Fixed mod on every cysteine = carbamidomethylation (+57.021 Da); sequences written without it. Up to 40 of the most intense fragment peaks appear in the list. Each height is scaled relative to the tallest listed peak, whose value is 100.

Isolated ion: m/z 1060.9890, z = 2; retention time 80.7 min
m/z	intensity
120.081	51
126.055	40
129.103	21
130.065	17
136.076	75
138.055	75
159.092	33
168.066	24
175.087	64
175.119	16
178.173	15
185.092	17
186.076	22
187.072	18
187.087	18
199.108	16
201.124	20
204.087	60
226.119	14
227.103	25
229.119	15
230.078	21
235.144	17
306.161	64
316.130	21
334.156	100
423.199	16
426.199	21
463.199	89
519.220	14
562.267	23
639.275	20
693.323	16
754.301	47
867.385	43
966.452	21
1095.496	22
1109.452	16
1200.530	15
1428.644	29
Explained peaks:
y(7) 693.323
b(2) +FW 334.156
b(3) +E 463.199
b(4) +V 562.267
b(10) 1200.530
b(12) +ID 1428.644
a(2) 306.161
internal HGID 423.199
internal PSGNY 519.220
immonium F 120.081
immonium Y 136.076
immonium W 159.092
Assignment: FWEVISDEHGIDPSGNYVG, probability 0.85 / something else, probability 0.15
Modifications: none; Calculated mass: 2119.9487 Da; Mass error: +7.0 ppm; Matched intensity: 41%; Bond coverage: 5 of 18; Stretches of unproven order: F1-W2, I5-G10, I11-D12, P13-G19

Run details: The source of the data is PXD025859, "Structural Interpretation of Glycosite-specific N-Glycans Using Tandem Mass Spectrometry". Sample conditions: organism: Mus musculus; material: brain; treatment: sialidase. Digestion protease: trypsin. For these measurements the instrument was Orbitrap Fusion Lumos and fragmentation was done by HCD.